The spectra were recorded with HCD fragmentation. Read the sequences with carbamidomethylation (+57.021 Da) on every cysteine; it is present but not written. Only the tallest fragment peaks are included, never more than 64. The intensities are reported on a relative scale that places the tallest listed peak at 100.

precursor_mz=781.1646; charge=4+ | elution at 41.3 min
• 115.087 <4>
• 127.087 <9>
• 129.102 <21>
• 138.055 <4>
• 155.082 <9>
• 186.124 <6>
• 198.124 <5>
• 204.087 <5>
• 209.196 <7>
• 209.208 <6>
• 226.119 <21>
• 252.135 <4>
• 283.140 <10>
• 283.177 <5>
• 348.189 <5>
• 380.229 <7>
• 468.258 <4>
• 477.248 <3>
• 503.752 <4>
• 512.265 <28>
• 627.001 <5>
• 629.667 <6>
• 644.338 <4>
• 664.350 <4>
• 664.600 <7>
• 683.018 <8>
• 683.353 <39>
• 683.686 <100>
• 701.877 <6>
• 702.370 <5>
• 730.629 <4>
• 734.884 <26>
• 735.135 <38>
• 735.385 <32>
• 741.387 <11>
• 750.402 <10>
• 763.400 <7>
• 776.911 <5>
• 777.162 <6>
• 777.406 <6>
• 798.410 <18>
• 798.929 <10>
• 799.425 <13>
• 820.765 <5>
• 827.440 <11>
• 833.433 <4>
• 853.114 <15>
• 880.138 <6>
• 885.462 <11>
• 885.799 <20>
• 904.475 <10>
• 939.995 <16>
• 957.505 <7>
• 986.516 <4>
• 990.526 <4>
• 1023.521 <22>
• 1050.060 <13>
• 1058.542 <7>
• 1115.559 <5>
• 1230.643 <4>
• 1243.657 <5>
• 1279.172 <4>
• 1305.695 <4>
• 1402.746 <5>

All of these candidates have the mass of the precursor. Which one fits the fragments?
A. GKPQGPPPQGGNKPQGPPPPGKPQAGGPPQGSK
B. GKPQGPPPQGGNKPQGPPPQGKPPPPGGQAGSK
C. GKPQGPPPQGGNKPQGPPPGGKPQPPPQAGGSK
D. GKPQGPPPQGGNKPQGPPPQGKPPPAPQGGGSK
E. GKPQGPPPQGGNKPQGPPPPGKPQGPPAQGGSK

The peptide is GKPQGPPPQGGNKPQGPPPPGKPQGPPAQGGSK (E).

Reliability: firm
Fragment ions: [(348.189, "y4"), (644.338, "y7"), (741.387, "y8"), (798.410, "y9"), (1023.521, "y11"), (512.265, "y11++"), (1305.695, "y14"), (1402.746, "y15"), (701.877, "y15++"), (750.402, "y16++"), (798.929, "y17++"), (827.440, "y18++"), (939.995, "y20++"), (627.001, "y20+++"), (1230.643, "y26++"), (820.765, "y26+++"), (1279.172, "y27++"), (853.114, "y27+++"), (885.462, "y28+++"), (904.475, "y29+++"), (186.124, "b2"), (283.177, "b3"), (468.258, "b5"), (1115.559, "b12"), (1243.657, "b13"), (734.884, "b15++"), (763.400, "b16++"), (957.505, "b20++"), (1050.060, "b22++"), (129.102, "y1-H2O"), (503.752, "y11-NH3++"), (226.119, "b5-NH3++"), (776.911, "precursor-NH3++++"), (127.087, "int(GP-CO)"), (155.082, "int(GP)"), (252.135, "int(GPP)"), (283.140, "int(PQG)"), (380.229, "int(PPGK)"), (477.248, "int(PQGPP)"), (735.385, "b15++ isotope"), (777.162, "precursor-NH3++++ isotope"), (777.406, "precursor-NH3++++ 2nd isotope"), (799.425, "y17++ isotope"), (885.799, "y28+++ isotope")]